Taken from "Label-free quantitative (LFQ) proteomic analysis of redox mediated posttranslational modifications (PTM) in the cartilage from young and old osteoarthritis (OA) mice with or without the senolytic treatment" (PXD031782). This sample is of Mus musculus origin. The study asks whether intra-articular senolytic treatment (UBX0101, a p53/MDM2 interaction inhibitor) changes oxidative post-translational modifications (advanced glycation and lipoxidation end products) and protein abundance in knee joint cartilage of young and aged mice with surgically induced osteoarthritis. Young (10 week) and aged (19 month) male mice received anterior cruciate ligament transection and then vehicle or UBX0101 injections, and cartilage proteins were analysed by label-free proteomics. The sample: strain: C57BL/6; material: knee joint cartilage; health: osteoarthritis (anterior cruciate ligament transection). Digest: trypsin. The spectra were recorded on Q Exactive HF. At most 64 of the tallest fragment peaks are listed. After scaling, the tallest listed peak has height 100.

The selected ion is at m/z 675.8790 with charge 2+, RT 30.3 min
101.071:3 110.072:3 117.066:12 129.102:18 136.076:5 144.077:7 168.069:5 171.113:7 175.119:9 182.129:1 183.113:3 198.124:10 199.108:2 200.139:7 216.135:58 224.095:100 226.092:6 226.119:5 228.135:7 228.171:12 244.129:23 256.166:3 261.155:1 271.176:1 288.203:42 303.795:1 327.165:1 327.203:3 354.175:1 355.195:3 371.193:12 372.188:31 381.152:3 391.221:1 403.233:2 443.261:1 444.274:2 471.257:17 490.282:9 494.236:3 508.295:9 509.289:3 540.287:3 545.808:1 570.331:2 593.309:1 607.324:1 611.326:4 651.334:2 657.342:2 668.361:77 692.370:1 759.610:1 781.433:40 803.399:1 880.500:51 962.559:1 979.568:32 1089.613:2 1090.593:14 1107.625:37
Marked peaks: 101.071: Imm-Q, 110.072: Imm-H, 117.066: a1, 171.113: int. LG, 175.119: y1, 200.139: int. VQ-CO, 216.135: a2, 226.119: b2-H2O, 228.135: int. VQ, 244.129: b2, 271.176: y2-NH3, 288.203: y2, 327.203: int. VQV, 354.175: b3-H2O, 372.188: b3, 381.152: int. GAHD, 391.221: y7²⁺, 403.233: y3, 443.261: a4, 471.257: b4, 540.287: y4, 545.808: y10-NH3²⁺, 570.331: b5, 611.326: y5, 781.433: y7, 880.500: y8, 979.568: y9, 1089.613: y10-H2O, 1090.593: y10-NH3, 1107.625: y10
Possible peptides: {"(cam)-SVQVVLGAHDLR": 0.50}